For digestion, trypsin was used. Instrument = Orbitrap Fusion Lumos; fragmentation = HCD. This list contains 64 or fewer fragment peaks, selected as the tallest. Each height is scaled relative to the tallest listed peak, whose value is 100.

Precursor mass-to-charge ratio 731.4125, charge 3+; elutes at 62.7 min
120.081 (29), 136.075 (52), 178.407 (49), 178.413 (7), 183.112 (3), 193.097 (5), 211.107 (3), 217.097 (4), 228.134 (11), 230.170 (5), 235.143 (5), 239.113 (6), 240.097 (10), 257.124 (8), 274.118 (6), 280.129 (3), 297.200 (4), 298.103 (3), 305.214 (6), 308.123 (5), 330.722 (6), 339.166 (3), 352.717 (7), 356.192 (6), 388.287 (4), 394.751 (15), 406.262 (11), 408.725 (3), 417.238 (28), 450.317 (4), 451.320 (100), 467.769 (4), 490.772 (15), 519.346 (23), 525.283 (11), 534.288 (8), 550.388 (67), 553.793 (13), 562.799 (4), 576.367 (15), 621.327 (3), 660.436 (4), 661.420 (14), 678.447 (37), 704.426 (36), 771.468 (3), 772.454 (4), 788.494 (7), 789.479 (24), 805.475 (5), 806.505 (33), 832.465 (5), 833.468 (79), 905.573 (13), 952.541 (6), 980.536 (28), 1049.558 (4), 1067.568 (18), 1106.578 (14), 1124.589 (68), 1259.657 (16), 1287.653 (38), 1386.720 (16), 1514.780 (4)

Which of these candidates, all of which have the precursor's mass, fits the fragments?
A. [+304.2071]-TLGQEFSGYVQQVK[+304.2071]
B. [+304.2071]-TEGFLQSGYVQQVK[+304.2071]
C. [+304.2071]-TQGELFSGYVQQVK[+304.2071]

A, peptide [+304.2071]-TLGQEFSGYVQQVK[+304.2071].

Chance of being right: 0.99
Fragment assignments: 451.320 y1; 833.468 b5; 1124.589 b8; 550.388 y2; 136.075 imm(Y); 1287.653 b9; 678.447 y3; 704.426 b4; 806.505 y4; 120.081 imm(F); 980.536 b6; 789.479 y4-NH3; 519.346 b2; 1067.568 b7; 1259.657 a9; 1386.720 b10; 576.367 b3; 661.420 y3-NH3; 1106.578 b8-H2O; 905.573 y5; 228.134 int. VQ; 406.262 b1; 257.124 int. QQ; 788.494 y4-H2O; 356.192 int. VQQ; 305.214 cleaved tag; 952.541 a6; 308.123 int. SGY; 805.475 a5; 1514.780 b11; 660.436 y3-H2O; 1049.558 b7-H2O